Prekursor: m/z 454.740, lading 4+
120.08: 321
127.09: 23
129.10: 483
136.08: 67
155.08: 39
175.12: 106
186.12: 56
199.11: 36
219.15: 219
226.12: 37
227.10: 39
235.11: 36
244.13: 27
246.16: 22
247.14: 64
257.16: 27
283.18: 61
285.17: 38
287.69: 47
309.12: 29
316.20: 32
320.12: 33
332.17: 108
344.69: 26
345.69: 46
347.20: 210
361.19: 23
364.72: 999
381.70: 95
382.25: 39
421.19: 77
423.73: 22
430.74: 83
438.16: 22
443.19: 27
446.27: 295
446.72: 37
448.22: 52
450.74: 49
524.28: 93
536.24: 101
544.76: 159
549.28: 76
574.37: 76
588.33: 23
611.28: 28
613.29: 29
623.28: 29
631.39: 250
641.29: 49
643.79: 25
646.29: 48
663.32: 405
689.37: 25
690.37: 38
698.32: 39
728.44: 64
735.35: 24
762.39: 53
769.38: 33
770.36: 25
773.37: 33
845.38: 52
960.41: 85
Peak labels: y1 175.12, y2 246.16, y3 347.20, y4 446.27, y5 574.37, y5^2+ 287.69, y6 631.39, y6^2+ 316.20, y7 728.44, y7^2+ 364.72, y10^2+ 524.28, y11^2+ 588.33, b2 244.13, b6 769.38, b9^2+ 544.76, b2-H2O 226.12, b2-NH3 227.10, b5-H2O 623.28, b9-NH3^2+ 536.24, internal PG-CO 127.09, internal PG 155.08, internal GK 186.12, internal FS 235.11, internal PGK 283.18, internal FGD 320.12, internal KFGD 448.22, imm(F) 120.08, imm(Y) 136.08
Interpretation: KDFSYKFGDPGKVTAR
ID confidence: very strong
PTMs: none
Elemental formula: C83H126N22O24
Monoisotopic mass: 1814.9315 Da
Explained intensity: 56%
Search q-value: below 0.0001
Protein: Peptidase M16 domain protein (Amuc_0576, B2UPD6)

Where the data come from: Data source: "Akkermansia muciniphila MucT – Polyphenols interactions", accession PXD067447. This sample is of Akkermansia muciniphila ATCC BAA-835 origin. Proteins were subjected to digestion with trypsin. Note that the data were acquired on Orbitrap Exploris 480 with HCD fragmentation.